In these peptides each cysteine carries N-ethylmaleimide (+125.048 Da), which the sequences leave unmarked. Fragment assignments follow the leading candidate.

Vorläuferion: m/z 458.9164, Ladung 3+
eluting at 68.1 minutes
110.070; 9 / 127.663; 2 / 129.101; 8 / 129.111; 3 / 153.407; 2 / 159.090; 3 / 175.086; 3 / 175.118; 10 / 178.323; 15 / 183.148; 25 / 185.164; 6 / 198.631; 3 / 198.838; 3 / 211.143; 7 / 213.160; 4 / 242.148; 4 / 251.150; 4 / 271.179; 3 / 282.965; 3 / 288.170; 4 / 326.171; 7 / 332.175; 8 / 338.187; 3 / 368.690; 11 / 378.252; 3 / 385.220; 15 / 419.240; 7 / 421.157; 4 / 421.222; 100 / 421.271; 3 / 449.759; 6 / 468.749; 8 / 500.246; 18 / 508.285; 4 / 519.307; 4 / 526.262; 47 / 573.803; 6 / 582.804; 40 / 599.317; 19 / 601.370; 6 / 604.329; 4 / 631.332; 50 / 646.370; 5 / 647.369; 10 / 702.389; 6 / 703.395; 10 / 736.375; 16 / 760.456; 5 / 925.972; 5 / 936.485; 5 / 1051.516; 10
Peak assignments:
175.118,y1 +R
385.220,y3 +LD[-18.0106]
500.246,y4 +D
599.317,y5 +V
736.375,y6 +H
368.690,y6++
936.485,y8 +SL
468.749,y8++
1051.516,y9 +D
526.262,y9++
582.804,y10++ +I
631.332,y11++ +P
421.222,y11+++
211.143,b2 +LP
573.803,y10-H2O++
183.148,a2
251.150,internal LH
326.171,internal PID
110.070,imm H
Candidates:
  LPIDSLHVDLD[-18.0106]R [fairly confident, 85%]
PTMs: dehydration on D11; Formula: C61H99N17O19; Calculated monoisotopic mass: 1373.7303 Da; Precursor error: -2.1 ppm; Explained intensity: 72%; Backbone bonds with an ion: 9 of 11; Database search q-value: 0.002; Neutral mass: 1373.727 Da

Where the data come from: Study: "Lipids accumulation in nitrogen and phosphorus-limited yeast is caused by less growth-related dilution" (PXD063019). Organisms in this study: Yarrowia lipolytica and Rhodotorula toruloides. The proteins had been digested by trypsin. The spectra were recorded with HCD fragmentation.